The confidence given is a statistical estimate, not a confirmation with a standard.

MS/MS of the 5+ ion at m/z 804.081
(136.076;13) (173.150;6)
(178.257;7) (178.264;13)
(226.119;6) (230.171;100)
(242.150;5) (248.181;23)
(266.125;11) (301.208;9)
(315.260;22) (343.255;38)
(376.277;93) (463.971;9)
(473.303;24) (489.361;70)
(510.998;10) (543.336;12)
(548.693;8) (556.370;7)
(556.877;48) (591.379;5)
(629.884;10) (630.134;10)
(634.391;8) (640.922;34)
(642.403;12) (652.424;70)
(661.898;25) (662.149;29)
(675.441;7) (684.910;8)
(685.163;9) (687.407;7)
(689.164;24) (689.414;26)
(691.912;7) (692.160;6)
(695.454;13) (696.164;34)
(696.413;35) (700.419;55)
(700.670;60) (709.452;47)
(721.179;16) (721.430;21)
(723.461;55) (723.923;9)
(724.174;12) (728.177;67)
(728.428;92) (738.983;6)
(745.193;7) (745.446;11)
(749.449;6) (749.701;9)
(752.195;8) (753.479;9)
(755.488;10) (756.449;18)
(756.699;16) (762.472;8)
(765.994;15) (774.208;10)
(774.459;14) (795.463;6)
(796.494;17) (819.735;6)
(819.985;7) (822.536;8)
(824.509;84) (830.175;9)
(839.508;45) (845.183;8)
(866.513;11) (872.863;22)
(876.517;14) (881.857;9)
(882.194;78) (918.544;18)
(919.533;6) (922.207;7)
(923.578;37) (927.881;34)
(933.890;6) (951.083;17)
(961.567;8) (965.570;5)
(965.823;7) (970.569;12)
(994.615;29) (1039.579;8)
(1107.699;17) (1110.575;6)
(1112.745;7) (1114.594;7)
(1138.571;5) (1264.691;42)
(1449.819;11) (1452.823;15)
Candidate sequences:
  (+229.16)-ALEVIK(+229.16)PAHILQEK(+229.16)EEQHQLAVTAYLK(+229.16) (99%)
PTMs: a TMT 6/10/11-plex tag on the N-terminus, a TMT 6/10/11-plex tag on K6, a TMT 6/10/11-plex tag on K14 and a TMT 6/10/11-plex tag on K27; Formula: C173[13C]16H311N41[15N]4O49; Protein match: Eukaryotic translation initiation factor 3 subunit A (EIF3A, A0A061IEX0); Protein positions: 558-584; Protein's organism: Cricetulus griseus; Stretches of unproven order: P7-A8
Ion assignments:
immonium Y	136.076
whole tag	230.171
internal LQ	242.150
internal QH	266.125
b1	301.208
y1	376.277
b9³⁺	473.303
y2	489.361
b10³⁺	510.998
b3	543.336
b11³⁺	548.693
b6²⁺	556.877
b12³⁺	591.379
b13³⁺	634.391
b8²⁺	640.922
b4	642.403
y3	652.424
b9²⁺	709.452
y25⁵⁺	721.430
y4	723.461
b14³⁺	753.479
b5	755.488
b10²⁺	765.994
b15³⁺	796.494
b11²⁺	822.536
y5	824.509
b16³⁺	839.508
b17³⁺	882.194
y6	923.578
b18³⁺	927.881
b13²⁺	951.083
b19³⁺	970.569
y7	994.615
y8	1107.699
b6	1112.745
y21²⁺	1452.823

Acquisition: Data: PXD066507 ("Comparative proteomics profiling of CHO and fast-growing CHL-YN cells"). In terms of species, the sample is from Cricetulus griseus. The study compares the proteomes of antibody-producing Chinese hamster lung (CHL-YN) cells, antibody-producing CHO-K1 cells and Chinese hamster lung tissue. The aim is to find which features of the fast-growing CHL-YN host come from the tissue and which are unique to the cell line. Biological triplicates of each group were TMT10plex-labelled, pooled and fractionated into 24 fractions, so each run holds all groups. Experimental condition: tmt channels: CHO-K1-IgG cells, CHL-YN-IgG cells, lung tissue (triplicates); fraction: 24. The proteins underwent trypsin digestion. MS2 spectra: HCD, acquired on Orbitrap Fusion Lumos.